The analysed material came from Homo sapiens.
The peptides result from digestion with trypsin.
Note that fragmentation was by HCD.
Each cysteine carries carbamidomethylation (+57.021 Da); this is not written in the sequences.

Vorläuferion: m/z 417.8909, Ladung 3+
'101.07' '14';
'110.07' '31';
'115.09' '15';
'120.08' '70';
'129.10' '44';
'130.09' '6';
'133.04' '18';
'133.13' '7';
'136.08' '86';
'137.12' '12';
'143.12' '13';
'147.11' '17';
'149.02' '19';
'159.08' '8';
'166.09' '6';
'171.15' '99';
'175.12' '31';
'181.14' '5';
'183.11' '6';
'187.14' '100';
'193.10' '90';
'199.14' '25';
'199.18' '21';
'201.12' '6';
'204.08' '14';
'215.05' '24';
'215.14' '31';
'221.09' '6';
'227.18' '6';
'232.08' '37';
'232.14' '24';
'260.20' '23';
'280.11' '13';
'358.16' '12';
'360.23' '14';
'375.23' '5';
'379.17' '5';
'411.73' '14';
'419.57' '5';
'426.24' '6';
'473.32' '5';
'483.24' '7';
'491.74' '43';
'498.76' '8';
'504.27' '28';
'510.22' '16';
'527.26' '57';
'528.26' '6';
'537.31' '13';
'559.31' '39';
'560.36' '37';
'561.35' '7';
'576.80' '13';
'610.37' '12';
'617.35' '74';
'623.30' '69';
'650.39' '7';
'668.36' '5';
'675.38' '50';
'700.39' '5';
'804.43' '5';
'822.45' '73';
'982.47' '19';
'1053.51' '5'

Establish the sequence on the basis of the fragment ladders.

The neutral mass of the precursor (m/z 417.8909, 3+) is 1250.651 Da.

y series, C-terminal end first, starting from the mass of water plus a proton (19.018):
y1 175.12: +156.10 = R
y2 232.14: +57.02 = G
y3 360.23: +128.09 = K
y4 473.32: +113.09 = L/I
y5 560.36: +87.04 = S
y6 675.38: +115.02 = D
y7 822.45: +147.07 = F
y8 982.47: +160.02 = C(+57.02)
y9 1053.51: +71.04 = A
Difference between MH+ and the last y ion: 198.15 = tentatively V + V

The steps fix [198.15 Da]ACFDSLKGR, where a mass stands for residues that they leave open. L is written for L/I.

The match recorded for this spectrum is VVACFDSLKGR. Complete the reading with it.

VV weighs 198.137, for the gap of 198.15.
Peptide mass: 1250.644 Da (calculated).

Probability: 99%
Peaks accounted for: a2 at 171.15, y7 at 822.45, imm. F at 120.08, y9++ at 527.26, y6 at 675.38, y8++ at 491.74, y5 at 560.36, y1 at 175.12, b2 at 199.14, y2 at 232.14, y8 at 982.47, imm. C(cam) at 133.04, y7++ at 411.73, y3 at 360.23, y10++ at 576.80, y8-NH3++ at 483.24, y4 at 473.32, y7-H2O at 804.43, y9 at 1053.51